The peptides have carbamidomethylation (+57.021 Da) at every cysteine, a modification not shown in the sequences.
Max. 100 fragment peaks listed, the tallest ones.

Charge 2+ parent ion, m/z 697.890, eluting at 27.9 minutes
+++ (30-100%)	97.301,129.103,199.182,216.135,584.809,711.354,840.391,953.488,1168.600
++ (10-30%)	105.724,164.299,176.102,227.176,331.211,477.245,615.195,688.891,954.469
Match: IISKIENHEGVR, probability 0.90
Modifications: none
Molecular formula: C60H103N19O19
Calculated monoisotopic mass: 1393.7678 Da
Backbone bonds with an ion: 5 of 11
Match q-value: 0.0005
Measured neutral mass: 1393.765 Da
Residues the ladder does not order: S3-K4, N7-E9, G10-R12
Peak identities:
| m/z | ion |
|---|---|
| 199.182 | a2 |
| 216.135 | internal SK |
| 227.176 | b2 |
| 331.211 | y3 |
| 477.245 | y8^2+ |
| 584.809 | y10^2+ |
| 688.891 | prec-H2O^2+ |
| 711.354 | y6 |
| 840.391 | y7 |
| 953.488 | y8 |
| 1168.600 | y10 |

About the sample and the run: Digestion was done with trypsin. Instrument used: Q Exactive.